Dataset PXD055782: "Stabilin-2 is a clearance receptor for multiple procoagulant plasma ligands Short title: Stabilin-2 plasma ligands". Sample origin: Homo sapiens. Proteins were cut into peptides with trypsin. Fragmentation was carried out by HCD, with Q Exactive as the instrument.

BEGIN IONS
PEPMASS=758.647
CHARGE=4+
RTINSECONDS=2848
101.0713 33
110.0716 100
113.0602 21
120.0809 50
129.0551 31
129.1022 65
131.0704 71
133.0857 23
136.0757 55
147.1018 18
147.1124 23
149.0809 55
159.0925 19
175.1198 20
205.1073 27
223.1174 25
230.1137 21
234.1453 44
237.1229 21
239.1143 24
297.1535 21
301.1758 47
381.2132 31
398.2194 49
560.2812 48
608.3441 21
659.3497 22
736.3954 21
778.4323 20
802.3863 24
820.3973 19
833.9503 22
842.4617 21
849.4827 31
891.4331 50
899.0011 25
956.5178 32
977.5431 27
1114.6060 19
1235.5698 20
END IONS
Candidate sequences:
#1 FLHTYSAATQDLQAKELHQLQNLFSK, confident
PTMs: none
Chemical formula: C137H211N37O41
Backbone bonds with an ion: 15 of 25
From protein: GPI ethanolamine phosphate transferase 3, catalytic subunit (PIGO, Q8TEQ8)
Taxon: Homo sapiens
Residues the ladder does not order: F1-H3, T4-A7, T9-Q10, A14-L17, N22-L23
Assignments: 101.0713: imm(Q), 110.0716: imm(H), 120.0809: imm(F), 129.1022: y1-H2O, 136.0757: imm(Y), 147.1124: y1, 230.1137: internal TQ, 234.1453: y2, 239.1143: internal HT, 381.2132: y3, 398.2194: b3, 608.3441: y5, 736.3954: y6, 778.4323: y13^2, 802.3863: b7-H2O, 820.3973: b7, 833.9503: y14-NH3^2, 842.4617: y14^2, 849.4827: y7, 891.4331: b8, 899.0011: y15^2, 956.5178: y16^2, 977.5431: y8, 1114.6060: y9, 1235.5698: b11